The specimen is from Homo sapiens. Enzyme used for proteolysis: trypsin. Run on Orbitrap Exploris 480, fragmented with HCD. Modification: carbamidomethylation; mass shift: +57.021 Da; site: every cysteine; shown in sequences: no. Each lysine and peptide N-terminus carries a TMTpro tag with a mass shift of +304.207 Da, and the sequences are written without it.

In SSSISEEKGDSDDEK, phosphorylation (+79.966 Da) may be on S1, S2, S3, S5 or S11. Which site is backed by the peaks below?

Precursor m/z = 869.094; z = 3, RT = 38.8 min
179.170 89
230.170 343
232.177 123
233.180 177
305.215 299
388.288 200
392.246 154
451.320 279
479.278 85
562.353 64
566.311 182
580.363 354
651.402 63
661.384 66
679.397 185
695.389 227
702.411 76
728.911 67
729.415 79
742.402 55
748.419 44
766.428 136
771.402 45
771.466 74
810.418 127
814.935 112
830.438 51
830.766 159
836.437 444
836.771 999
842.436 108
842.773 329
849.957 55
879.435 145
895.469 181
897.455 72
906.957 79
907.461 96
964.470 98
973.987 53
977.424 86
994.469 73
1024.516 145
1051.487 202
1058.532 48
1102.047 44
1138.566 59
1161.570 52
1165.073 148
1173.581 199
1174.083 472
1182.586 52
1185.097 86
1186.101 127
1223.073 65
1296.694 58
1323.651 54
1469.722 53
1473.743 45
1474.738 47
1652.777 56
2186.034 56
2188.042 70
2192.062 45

Placement on S11 fits b5 at 766.428, b6 at 895.469 and b7 at 1024.516; placement on S5 does not. Evidence: b3 at 566.311, b4 at 679.397 and b6 at 895.469. Fits S11. Does not fit S3. The observation of b3 at 566.311, b4 at 679.397 and b6 at 895.469 is consistent with S11 and inconsistent with S2. The modification sits at S11, so the peptide is SSSISEEKGDS[Phospho]DDEK.

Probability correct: 0.99
Assigned peaks:
451.320  y1 +K
580.363  y2 +E
695.389  y3 +D
810.418  y4 +D
977.424  y5 +S[Phospho]
392.246  b1 +S
479.278  b2 +S
566.311  b3 +S
679.397  b4 +I
766.428  b5 +S
895.469  b6 +E
1024.516  b7 +E
728.911  b8^2 +K
814.935  b10^2 +GD
562.353  y2-H2O
879.435  y5-H3PO4
994.469  y6-H3PO4
1051.487  y7-H3PO4
742.402  y8-H3PO4^2
1058.532  y14-H3PO4^2
661.384  b4-H2O
748.419  b5-H2O
906.957  b12-H3PO4^2
964.470  b13-H3PO4^2
651.402  a4
836.437  precursor-H3PO4^3
305.215  whole tag
729.415  b8^2 13C
836.771  precursor-H3PO4^3 13C
907.461  b12-H3PO4^2 13C